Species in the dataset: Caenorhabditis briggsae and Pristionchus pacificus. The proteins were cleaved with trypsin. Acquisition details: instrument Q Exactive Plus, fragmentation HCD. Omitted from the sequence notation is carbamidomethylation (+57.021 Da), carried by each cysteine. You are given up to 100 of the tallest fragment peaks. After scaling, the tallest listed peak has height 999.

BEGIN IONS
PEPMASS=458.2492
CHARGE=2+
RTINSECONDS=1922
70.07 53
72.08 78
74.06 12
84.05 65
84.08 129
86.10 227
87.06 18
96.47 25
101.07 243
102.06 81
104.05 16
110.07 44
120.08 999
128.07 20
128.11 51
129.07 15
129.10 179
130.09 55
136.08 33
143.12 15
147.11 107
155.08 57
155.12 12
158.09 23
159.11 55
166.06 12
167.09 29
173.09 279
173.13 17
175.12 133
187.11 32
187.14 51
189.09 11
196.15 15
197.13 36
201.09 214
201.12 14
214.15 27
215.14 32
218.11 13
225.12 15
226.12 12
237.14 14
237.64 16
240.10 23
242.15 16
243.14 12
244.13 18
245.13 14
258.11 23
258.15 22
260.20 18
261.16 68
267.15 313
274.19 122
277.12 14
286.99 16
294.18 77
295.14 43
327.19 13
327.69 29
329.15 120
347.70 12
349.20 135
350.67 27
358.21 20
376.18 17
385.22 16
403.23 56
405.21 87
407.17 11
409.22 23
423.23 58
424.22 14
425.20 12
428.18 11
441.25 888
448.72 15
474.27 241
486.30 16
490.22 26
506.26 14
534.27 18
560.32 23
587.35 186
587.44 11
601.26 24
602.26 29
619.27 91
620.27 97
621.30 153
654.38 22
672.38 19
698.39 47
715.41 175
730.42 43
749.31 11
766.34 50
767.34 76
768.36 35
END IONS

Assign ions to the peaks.
175.12 -> y1, 274.19 -> y2, 403.23 -> y3, 474.27 -> y4, 237.64 -> y4++, 587.35 -> y5, 294.18 -> y5++, 715.41 -> y6, 358.21 -> y6++, 201.09 -> b2, 329.15 -> b3, 158.09 -> y1-NH3, 385.22 -> y3-H2O, 698.39 -> y6-NH3, 349.20 -> y6-H2O++, 424.22 -> b4-H2O, 425.20 -> b4-NH3, 173.09 -> a2, 72.08 -> immonium V, 84.05 -> immonium E-H2O, 86.10 -> immonium L/I, 101.07 -> immonium Q, 102.06 -> immonium E

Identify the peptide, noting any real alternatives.
AEQIAEVR - 99%
Likely also present: FFENDNK/2 at m/z 457.21, with 147.11 -> y1, 261.16 -> y2, 295.14 -> b2, 376.18 -> y3, 490.22 -> y4, 619.27 -> y5, 766.34 -> y6